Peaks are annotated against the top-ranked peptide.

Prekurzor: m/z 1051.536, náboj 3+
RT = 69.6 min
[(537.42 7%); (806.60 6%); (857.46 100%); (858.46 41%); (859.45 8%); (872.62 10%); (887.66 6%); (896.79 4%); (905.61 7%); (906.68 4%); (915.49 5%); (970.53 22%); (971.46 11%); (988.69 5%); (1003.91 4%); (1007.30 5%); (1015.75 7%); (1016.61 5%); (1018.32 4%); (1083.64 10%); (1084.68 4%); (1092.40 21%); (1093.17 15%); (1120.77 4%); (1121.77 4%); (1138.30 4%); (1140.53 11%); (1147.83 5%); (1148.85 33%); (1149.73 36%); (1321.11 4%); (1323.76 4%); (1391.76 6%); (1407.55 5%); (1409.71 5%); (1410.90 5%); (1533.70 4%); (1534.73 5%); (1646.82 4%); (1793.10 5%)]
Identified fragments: 857.46 y8+, 858.46 y8+ isotope, 1148.85 b22++, 970.53 y9+, 1092.40 b21++, 971.46 y9+ isotope, 1083.64 y10+, 872.62 y16++, 905.61 b9+, 537.42 b5+, 806.60 b8+, 1391.76 b14-H2O+, 1409.71 b14+, 1410.90 b14+ isotope, 1084.68 y10+ isotope, 906.68 b9+ isotope, 1121.77 b11+, 1646.82 y15+, 896.79 b18++
Ranked matches: {"[Carbamidomethyl]-LGIPVIGVVDTNSSPEGVDYIIPGNDDAIR": "30%"}
Precursor neutral mass: 3151.586 Da

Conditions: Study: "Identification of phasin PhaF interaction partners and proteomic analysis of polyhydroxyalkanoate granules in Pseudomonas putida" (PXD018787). Sample species: Pseudomonas putida KT2440. The proteins were cleaved with trypsin. Instrument: LTQ Orbitrap Velos; fragmentation: CID. Fragment m/z values are accurate only to about 0.5.